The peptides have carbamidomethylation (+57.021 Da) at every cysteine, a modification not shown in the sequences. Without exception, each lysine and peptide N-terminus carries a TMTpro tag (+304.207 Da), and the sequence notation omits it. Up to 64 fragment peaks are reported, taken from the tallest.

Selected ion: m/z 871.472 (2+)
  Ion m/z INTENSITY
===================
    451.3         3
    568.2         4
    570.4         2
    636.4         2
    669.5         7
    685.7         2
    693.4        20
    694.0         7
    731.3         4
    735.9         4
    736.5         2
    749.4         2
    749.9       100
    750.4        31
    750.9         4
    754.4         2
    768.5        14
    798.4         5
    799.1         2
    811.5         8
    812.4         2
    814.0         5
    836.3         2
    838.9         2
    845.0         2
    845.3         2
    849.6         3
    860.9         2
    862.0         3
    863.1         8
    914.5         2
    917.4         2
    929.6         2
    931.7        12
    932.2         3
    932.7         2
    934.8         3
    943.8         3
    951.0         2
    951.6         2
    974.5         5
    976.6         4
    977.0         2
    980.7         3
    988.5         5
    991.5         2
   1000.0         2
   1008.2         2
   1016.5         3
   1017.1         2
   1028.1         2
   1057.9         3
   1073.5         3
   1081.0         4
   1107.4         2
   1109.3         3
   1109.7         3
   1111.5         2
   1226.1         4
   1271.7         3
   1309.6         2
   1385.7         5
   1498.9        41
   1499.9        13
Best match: QHVVYGPWNLPQ - 0.99
Chemical formula: C76[13C]7H121N19[15N]2O20
Theoretical neutral mass: 1740.9272 Da
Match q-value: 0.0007
Organism: Macaca mulatta
Observed mass: 1740.929 Da
Peptide ends: one end was not made by the enzyme
Matched peaks: 570.4 [b2+], 669.5 [b3+], 693.4 [b9++], 749.9 [b10++], 750.4 [b4-H2O+], 754.4 [y6+], 768.5 [b4+], 811.5 [y7+], 812.4 [y7+ iso1], 914.5 [b5-NH3+], 931.7 [b5+], 974.5 [y8+], 988.5 [b6+], 1073.5 [y9+], 1271.7 [b8+], 1385.7 [b9+], 1498.9 [b10+], 1499.9 [b10+ iso1]

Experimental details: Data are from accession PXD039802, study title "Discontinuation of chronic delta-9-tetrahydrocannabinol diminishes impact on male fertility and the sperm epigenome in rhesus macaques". Organism(s): Macaca mulatta. Proteolytic enzyme: trypsin. Source instrument: Orbitrap Fusion. Fragment tolerance: 0.5 m/z.